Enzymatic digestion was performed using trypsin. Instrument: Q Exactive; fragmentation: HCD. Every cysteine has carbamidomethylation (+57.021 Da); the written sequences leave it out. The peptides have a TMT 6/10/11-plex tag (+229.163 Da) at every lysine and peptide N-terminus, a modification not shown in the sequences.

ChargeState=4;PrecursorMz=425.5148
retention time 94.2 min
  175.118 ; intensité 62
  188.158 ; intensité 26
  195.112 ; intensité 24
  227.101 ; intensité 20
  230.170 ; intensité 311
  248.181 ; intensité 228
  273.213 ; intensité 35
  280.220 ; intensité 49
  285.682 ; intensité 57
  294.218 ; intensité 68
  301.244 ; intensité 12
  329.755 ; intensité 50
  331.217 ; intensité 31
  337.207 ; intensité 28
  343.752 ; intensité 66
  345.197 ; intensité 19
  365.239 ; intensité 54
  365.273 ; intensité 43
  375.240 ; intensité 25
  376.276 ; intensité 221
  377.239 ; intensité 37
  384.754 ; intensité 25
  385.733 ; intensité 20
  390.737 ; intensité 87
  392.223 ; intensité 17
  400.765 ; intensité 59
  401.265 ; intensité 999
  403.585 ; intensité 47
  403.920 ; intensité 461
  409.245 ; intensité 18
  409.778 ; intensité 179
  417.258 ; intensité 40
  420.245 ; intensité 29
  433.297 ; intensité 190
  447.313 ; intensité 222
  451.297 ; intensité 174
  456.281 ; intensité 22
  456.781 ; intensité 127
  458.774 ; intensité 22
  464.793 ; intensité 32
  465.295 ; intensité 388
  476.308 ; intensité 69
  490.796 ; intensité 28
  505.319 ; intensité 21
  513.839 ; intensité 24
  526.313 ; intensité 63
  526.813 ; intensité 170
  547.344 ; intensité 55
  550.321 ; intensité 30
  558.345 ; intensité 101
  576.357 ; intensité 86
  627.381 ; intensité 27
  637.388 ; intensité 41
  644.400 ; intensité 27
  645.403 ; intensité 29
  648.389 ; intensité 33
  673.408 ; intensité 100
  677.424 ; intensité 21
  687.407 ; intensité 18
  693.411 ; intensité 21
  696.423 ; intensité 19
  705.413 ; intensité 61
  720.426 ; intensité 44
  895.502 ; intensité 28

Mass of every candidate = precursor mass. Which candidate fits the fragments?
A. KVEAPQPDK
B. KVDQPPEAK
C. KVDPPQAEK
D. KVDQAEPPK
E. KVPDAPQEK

Which one? B, KVDQPPEAK. A count of matched b and y ions gives 3 for A, 10 for B, 6 for C, 6 for D and 4 for E.

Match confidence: 0.99
Peak identities: int PP 195.112, int PE 227.101, cleaved tag 230.170, b1(2+) 294.218, y4(2+) 337.207, b2(2+) 343.752, y1 376.276, y5(2+) 385.733, b3(2+) 401.265, y2 447.313, b4-17(2+) 456.781, b4(2+) 465.295, y3-18 558.345, y3 576.357, y4 673.408